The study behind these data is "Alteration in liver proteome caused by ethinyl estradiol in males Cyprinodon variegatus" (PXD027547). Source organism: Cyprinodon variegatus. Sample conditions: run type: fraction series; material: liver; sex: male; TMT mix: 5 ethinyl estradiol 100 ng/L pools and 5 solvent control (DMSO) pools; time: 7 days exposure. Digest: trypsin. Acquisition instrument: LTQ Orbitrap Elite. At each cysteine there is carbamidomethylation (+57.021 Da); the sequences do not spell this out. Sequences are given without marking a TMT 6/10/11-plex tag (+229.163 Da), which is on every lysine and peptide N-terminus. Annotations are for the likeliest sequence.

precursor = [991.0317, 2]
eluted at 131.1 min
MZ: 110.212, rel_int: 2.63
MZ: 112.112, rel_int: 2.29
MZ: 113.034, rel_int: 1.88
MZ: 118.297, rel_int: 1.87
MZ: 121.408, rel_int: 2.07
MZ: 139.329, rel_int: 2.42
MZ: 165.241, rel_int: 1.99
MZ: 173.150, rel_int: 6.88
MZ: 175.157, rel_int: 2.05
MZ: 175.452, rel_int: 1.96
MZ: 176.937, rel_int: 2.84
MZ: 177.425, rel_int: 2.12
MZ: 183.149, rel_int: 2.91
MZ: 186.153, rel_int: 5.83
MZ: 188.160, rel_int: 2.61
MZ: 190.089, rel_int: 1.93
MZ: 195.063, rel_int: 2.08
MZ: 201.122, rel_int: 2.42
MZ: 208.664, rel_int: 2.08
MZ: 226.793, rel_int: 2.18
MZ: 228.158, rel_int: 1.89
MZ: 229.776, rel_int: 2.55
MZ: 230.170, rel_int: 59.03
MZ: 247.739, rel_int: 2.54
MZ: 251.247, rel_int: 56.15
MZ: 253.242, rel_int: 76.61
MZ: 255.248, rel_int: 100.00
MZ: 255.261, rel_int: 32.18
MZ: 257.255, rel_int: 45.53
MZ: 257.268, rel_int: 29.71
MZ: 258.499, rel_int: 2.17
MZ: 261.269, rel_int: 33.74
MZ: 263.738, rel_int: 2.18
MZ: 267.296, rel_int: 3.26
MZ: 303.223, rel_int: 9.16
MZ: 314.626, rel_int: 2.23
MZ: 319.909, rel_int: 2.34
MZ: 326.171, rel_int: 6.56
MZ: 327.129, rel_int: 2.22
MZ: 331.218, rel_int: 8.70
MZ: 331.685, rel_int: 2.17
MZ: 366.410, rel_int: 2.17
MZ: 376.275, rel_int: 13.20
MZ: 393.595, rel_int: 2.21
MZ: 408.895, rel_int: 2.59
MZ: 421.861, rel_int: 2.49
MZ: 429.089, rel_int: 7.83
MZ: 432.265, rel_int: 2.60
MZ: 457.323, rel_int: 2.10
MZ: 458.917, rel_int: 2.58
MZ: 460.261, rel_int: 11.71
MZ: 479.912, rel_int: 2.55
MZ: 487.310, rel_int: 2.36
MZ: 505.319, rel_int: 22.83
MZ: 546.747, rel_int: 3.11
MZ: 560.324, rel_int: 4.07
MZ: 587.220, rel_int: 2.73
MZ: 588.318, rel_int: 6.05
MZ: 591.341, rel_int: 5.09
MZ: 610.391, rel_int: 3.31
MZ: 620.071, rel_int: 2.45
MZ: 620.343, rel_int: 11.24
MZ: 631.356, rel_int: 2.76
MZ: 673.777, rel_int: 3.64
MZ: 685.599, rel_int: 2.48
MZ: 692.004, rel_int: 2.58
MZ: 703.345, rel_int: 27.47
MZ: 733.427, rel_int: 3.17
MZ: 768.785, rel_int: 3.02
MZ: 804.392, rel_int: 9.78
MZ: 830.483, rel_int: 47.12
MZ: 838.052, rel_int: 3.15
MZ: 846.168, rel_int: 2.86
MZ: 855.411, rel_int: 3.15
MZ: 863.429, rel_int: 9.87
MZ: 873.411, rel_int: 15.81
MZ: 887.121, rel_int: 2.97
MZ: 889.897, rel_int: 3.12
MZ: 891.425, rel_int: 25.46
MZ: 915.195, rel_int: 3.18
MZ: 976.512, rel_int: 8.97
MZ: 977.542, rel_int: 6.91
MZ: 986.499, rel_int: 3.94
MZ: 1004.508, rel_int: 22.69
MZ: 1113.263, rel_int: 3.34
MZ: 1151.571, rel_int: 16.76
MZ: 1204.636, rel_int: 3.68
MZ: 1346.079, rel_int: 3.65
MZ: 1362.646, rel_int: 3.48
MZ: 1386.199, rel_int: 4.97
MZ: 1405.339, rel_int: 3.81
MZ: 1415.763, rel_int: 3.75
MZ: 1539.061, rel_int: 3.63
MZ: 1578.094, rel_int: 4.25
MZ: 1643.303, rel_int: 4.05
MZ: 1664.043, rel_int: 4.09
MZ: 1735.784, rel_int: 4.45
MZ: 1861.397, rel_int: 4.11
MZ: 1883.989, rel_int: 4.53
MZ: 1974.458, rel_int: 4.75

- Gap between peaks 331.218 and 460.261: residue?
  A residue mass of 129.043, that of glutamate (E), matches the observed gap of 129.043.

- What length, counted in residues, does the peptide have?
  13 residues in total.

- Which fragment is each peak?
  y1+ +K 376.275, y2+ +E 505.319, y3+ +D 620.343, y4+ +L 733.427, y5+ +P 830.483, y6+ +F 977.542, b1+ +T 331.218, b2+ +E 460.261, b3+ +Q 588.318, b4+ +D 703.345, b5+ +T 804.392, b6+ +S 891.425, b7+ +L 1004.508, b8+ +F 1151.571, y2-H2O+ 487.310, b6-H2O+ 873.411, b7-H2O+ 986.499, a1+ 303.223, a2+ 432.265, a3+ 560.324, a6+ 863.429, a7+ 976.512, internal-PLD 326.171, whole tag 230.170

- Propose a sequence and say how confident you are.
  TEQDTSLFPLDEK
Reliability: very high
Close rivals: none close

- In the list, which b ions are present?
  b1, b2, b3, b4, b5, b6, b7 and b8.

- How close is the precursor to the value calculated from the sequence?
  With a calculated m/z of 991.0301, the error comes to +1.6 ppm.

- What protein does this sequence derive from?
  glutamine--fructose-6-phosphate transaminase (isomerizing) (A0A3Q2FRW6), residues 242 to 254.

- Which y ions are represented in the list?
  y1, y2, y3, y4, y5 and y6.